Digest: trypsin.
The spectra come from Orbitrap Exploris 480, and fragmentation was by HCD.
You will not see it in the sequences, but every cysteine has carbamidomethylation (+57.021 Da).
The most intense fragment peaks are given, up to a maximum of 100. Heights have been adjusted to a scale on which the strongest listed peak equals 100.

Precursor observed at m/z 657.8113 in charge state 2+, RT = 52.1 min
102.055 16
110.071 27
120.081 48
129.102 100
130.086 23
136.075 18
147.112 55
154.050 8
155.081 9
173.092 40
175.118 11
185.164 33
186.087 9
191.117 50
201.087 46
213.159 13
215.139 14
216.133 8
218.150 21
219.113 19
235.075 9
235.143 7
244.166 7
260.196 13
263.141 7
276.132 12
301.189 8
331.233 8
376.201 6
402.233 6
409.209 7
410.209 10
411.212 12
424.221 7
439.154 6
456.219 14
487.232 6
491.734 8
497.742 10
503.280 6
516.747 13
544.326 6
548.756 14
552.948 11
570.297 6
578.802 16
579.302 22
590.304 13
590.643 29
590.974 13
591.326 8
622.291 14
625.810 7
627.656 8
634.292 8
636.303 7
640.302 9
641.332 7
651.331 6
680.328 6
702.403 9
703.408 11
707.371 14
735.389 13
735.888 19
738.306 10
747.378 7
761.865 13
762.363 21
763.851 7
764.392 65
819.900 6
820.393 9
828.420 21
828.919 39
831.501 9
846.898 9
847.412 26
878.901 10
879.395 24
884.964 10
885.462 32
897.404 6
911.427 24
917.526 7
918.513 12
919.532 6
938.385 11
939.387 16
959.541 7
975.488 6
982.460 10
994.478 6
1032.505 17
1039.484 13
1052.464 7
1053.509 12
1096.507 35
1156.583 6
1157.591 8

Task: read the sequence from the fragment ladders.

Precursor m/z 657.8113, charge 2+, neutral mass 1313.608 Da.

Stepping through the y ions from the C-terminus, beginning from water plus a proton (19.018):
y1 147.112: +128.094 = K
y2 244.166: +97.054 = P
y3 301.189: +57.023 = G
y4 402.233: +101.044 = T
y5 503.280: +101.047 = T
y7 707.371: +204.091 = a gap consistent with F + G
y8 764.392: +57.021 = G
y9 911.427: +147.035 = M(+15.99)
y10 982.460: +71.033 = A
y11 1039.484: +57.024 = G
y12 1096.507: +57.023 = G
Spacing between the final y ion and MH+: 218.11 = a gap consistent with A + F

b ladder as read from the N-terminus, with a proton (1.007) as the base:
b2 219.113: +218.106 = a gap consistent with A + F
b3 276.132: +57.019 = G

Combined: (218.106 Da)GGAM[Oxidation]G(204.091 Da)TTGPK. These steps give only the mass of each gap.

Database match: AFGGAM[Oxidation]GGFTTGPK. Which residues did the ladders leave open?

Gap 218.106 -> AF (218.106)
Gap 204.091 -> GF (204.090)
Peptide mass: 1313.607 Da (calculated).

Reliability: high, 99%
Annotated peaks: 129.10 -> y1-H2O, 764.39 -> y8, 147.11 -> y1, 191.12 -> a2, 120.08 -> imm(F), 1096.51 -> y12, 911.43 -> y9, 130.09 -> y1-NH3, 219.11 -> b2, 1032.51 -> y12-CH4SO, 707.37 -> y7, 548.76 -> y12++, 622.29 -> y13++, 456.22 -> y9++, 1039.48 -> y11, 276.13 -> b3, 982.46 -> y10, 186.09 -> internal-GGA, 301.19 -> y3, 491.73 -> y10++, 424.22 -> y9-CH4SO++, 625.81 -> prec-CH4SO++, 244.17 -> y2, 402.23 -> y4, 487.23 -> b6-CH4SO, 975.49 -> y11-CH4SO, 503.28 -> y5